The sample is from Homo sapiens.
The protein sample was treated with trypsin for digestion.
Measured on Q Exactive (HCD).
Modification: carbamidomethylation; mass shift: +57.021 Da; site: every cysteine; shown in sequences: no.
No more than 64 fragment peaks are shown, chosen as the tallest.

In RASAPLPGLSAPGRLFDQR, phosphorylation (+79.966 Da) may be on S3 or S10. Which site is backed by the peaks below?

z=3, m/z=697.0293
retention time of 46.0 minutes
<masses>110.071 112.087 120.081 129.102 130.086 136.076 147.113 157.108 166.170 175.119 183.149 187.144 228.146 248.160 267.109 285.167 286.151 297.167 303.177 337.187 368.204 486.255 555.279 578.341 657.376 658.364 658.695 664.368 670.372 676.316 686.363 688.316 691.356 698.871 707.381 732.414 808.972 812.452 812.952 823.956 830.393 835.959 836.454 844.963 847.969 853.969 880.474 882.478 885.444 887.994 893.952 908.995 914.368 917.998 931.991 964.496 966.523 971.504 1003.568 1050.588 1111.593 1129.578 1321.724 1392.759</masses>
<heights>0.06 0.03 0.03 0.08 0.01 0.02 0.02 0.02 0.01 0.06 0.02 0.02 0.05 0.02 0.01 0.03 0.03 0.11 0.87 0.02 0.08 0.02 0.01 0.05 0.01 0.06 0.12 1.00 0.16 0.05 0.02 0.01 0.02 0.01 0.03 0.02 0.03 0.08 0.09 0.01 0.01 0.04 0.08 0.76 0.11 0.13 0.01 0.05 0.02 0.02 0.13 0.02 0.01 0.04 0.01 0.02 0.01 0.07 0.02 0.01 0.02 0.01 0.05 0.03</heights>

The modification resides on S3; written in full, RAS(+79.97)APLPGLSAPGRLFDQR. With the modification on S3 there is a fit to b6 at 676.316, y15(2+) at 812.452 and y16(2+) at 847.969; with it on S10 there is not.

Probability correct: 99%
Fragment ions:
m/z 175.119: y1
m/z 303.177: y2
m/z 707.381: y13(2+)
m/z 812.452: y15(2+)
m/z 847.969: y16(2+)
m/z 228.146: b2
m/z 676.316: b6
m/z 830.393: b8
m/z 893.952: b17(2+)
m/z 157.108: y1-H2O
m/z 285.167: y2-H2O
m/z 286.151: y2-NH3
m/z 971.504: y8-NH3
m/z 486.255: y8-NH3(2+)
m/z 1129.578: y10-NH3
m/z 698.871: y13-NH3(2+)
m/z 882.478: y17-H3PO4(2+)
m/z 917.998: y18-H3PO4(2+)
m/z 297.167: b3-H3PO4
m/z 368.204: b4-H3PO4
m/z 578.341: b6-H3PO4
m/z 732.414: b8-H3PO4
m/z 1003.568: b11-H3PO4
m/z 657.376: b14-H3PO4(2+)
m/z 844.963: b17-H3PO4(2+)
m/z 885.444: b17-NH3(2+)
m/z 908.995: b18-H3PO4(2+)
m/z 664.368: prec-H3PO4(3+)
m/z 691.356: prec-NH3(3+)
m/z 686.363: internal PGRLFD
m/z 112.087: imm. R-NH3
m/z 120.081: imm. F
m/z 812.952: y15(2+)+i